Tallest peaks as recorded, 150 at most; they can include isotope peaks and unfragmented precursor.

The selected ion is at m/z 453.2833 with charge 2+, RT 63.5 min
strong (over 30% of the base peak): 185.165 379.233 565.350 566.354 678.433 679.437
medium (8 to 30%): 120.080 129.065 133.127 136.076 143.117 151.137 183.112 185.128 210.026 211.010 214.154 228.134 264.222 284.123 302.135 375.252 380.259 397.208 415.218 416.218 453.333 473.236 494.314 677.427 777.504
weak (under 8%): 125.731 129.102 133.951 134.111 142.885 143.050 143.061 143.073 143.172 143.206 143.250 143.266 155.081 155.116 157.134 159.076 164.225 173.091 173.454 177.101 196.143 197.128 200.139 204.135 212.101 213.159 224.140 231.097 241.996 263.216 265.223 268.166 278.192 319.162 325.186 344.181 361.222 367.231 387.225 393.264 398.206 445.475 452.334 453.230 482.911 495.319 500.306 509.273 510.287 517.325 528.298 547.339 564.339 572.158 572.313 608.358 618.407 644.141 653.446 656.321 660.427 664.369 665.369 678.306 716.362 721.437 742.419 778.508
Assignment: GAVIATELK[Label:2H(4)] (high, 99%)
Molecular formula: C40H68[2H]4N10O13 | Bonds covered: 7 of 8
Ions assigned:
- y5, 565.350
- y6, 678.433
- y5 isotope, 566.354
- y6 isotope, 679.437
- y4, 494.314
- y2, 264.222
- b3, 228.134
- internal ATE-H2O, 284.123
- internal IATE, 415.218
- y1-H2O, 133.127
- internal ATE, 302.135
- y1, 151.137
- internal IATE isotope, 416.218
- y7, 777.504
- y3-H2O, 375.252
- b2, 129.065
- y5-H2O, 547.339
- y7 isotope, 778.508
- y4 isotope, 495.319
- y1-NH3, 134.111
- internal TEL, 344.181
- y3, 393.264
- y6-H2O, 660.427
- y2 isotope, 265.223
- a3, 200.139

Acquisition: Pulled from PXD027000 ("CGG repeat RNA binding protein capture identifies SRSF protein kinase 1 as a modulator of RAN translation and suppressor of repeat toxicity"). Sample: Homo sapiens. The sample: strain: HEK293T; material: cells; extract: FLAG pull-down of PP7-tagged RNA. The enzyme used for digestion was trypsin. Which instrument and fragmentation? Orbitrap Fusion and HCD.